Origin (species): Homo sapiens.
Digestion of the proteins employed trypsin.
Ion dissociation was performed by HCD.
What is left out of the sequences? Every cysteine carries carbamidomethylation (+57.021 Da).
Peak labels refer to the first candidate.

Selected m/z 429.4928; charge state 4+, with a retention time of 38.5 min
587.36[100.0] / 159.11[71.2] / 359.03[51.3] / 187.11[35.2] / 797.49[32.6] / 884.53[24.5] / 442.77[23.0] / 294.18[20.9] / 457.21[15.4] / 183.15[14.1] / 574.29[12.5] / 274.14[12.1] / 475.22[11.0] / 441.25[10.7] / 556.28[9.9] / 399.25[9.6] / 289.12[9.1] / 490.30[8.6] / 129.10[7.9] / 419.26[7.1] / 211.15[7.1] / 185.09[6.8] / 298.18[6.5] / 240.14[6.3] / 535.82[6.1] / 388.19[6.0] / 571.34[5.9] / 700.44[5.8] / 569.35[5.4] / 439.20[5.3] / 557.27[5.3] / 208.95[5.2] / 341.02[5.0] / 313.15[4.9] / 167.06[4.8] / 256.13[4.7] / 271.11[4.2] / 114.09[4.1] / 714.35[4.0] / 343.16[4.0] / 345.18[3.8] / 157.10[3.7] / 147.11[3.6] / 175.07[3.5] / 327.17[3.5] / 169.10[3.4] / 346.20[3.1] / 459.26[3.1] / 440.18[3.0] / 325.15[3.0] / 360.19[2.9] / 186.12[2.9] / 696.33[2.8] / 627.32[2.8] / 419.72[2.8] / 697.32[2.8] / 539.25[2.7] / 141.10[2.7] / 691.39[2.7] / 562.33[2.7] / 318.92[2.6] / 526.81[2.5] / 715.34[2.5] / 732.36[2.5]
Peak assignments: 147.11 y1 +K, 419.26 y4 +GSK, 490.30 y5 +A, 587.36 y6 +P, 294.18 y6^2+, 700.44 y7 +I, 797.49 y8 +P, 399.25 y8^2+, 884.53 y9 +S, 442.77 y9^2+, 535.82 y11^2+ +SV, 571.34 y12^2+ +A, 187.11 b2 +SV, 274.14 b3 +S, 475.22 b5 +SN, 574.29 b6 +V, 732.36 b8 +AS, 129.10 y1-18, 569.35 y6-18, 526.81 y11-18^2+, 562.33 y12-18^2+, 169.10 b2-18, 256.13 b3-18, 343.16 b4-18, 457.21 b5-18, 556.28 b6-18, 627.32 b7-18, 714.35 b8-18, 159.11 a2, 157.10 internal SP-28, 175.07 internal SS, 183.15 internal PI-28, 185.09 internal SP, 211.15 internal PI, 271.11 internal SSN-18, 289.12 internal SSN, 298.18 internal SPI, 313.15 internal PAGS, 345.18 internal ASVS, 388.19 internal VSSN, 441.25 internal PAGSK
Call: SVSSNVASVSPIPAGSKK, probability 99%
Monoisotopic mass: 1713.9261 Da; Error: +9.3 ppm; Intensity explained: 80%; Cleavages seen: 13 of 17; Source protein: Cytoplasmic dynein 1 light intermediate chain 1 (DYNC1LI1, Q9Y6G9); Protein positions: 412-429; Protein's organism: Homo sapiens